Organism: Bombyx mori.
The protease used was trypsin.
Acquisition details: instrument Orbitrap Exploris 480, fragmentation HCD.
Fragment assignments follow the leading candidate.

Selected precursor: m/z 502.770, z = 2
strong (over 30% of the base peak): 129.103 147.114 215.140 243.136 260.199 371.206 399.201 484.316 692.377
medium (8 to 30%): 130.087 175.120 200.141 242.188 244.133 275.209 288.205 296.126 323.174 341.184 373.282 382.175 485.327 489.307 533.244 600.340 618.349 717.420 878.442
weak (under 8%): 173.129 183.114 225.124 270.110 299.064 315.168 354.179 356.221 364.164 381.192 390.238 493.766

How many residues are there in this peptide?
9 residues long.

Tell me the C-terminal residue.
Residue: lysine (K).

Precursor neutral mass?
Using (m/z − 1.00728) × 2, the mass is 1003.525 Da.

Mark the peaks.
y1 +K 147.114 | y2 +K 275.209 | y3 +D 390.238 | y4 +V 489.307 | y5 +E 618.349 | y6 +V 717.420 | y1-18 129.103 | y1-17 130.087 | y5-18 600.340 | b3-18 270.110 | prec-18^2+ 493.766

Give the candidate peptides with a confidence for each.
#1 EGTVEVDKK 99%

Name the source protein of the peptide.
Uncharacterized protein (A0A8R2GC16), residues 371 to 379 (shared; other genes: 3).

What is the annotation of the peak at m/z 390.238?
The annotation at m/z 390.238 is y3, which stands for the last 3 residues (DKK), charge 1+.

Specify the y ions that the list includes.
y1, y2, y3, y4, y5 and y6.

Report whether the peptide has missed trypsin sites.
1 skipped, after K8.